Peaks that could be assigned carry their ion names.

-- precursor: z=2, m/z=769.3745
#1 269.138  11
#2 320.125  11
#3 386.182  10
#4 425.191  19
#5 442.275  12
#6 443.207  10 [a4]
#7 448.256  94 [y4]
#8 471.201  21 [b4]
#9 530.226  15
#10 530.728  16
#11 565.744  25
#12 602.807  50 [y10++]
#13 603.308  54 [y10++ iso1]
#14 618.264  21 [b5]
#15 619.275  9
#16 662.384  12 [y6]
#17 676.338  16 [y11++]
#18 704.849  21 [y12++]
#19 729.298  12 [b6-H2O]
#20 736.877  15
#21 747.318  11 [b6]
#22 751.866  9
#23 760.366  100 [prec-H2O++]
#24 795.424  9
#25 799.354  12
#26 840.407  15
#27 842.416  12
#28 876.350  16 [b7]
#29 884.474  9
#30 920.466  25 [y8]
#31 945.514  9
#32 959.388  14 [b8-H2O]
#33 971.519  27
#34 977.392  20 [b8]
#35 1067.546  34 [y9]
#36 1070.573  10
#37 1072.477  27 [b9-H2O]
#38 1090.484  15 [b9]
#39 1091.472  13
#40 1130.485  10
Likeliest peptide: EGFHFEETLPGFK
Estimated confidence: 0.99
Mods: none
Chemical formula: C73H100N16O21
Monoisotopic mass: 1536.7249 Da
Precursor error: +6.2 ppm
Bonds covered: 9 of 12
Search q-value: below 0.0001
Organism: Homo sapiens
Observed mass: 1536.734 Da
Stretches of unproven order: P10-K13

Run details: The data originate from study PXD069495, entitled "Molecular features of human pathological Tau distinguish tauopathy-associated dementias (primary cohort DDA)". Sample species: Homo sapiens. Sample conditions: material: cerebral cortex; clinical group: chronic traumatic encephalopathy; extract: sarkosyl-insoluble fraction. Proteins were proteolysed with trypsin. The mass spectrometer was timsTOF Pro.